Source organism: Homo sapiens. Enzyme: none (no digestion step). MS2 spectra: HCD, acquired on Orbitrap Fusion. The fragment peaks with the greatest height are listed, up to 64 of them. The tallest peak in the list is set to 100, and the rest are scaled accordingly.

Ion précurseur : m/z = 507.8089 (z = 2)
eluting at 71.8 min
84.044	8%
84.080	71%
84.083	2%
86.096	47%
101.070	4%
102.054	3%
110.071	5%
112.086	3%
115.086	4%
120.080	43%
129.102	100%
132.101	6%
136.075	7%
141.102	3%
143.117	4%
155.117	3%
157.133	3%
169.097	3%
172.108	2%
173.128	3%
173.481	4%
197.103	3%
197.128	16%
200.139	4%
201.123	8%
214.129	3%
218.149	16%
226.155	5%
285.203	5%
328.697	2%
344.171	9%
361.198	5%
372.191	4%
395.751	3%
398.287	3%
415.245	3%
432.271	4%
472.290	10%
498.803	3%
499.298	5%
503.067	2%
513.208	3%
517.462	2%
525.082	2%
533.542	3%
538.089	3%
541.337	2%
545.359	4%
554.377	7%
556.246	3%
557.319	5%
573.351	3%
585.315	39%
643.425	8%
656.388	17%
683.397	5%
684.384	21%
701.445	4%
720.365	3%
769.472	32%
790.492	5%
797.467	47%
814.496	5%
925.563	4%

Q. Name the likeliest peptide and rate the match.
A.
1. [-17.0265]-QLFGRVIKA (very strong, 99%)

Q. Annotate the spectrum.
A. a1 (84.044), K-17 immonium (84.080), L/I immonium (86.096), Q immonium (101.070), R-17 immonium (112.086), F immonium (120.080), a2 (197.128), y2-18 (200.139), y2-17 (201.123), GR internal (214.129), y2 (218.149), FGR internal (361.198), b3 (372.191), y7^2+ (395.751), prec-18^2+ (498.803), prec-17^2+ (499.298), a5 (557.319), b5 (585.315), y6 (643.425), a6 (656.388), b6 (684.384), a7 (769.472), y7 (790.492), b7 (797.467), b8 (925.563)

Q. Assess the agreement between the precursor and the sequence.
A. Theoretical m/z 507.8084; mass error +1.0 ppm.

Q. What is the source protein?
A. Zinc finger CCHC-type and RNA-binding motif-containing protein 1 (ZCRB1, Q8TBF4), residues 75 to 83.

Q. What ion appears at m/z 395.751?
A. m/z 395.751 represents y7^2+, namely the last 7 residues (FGRVIKA), charge 2+.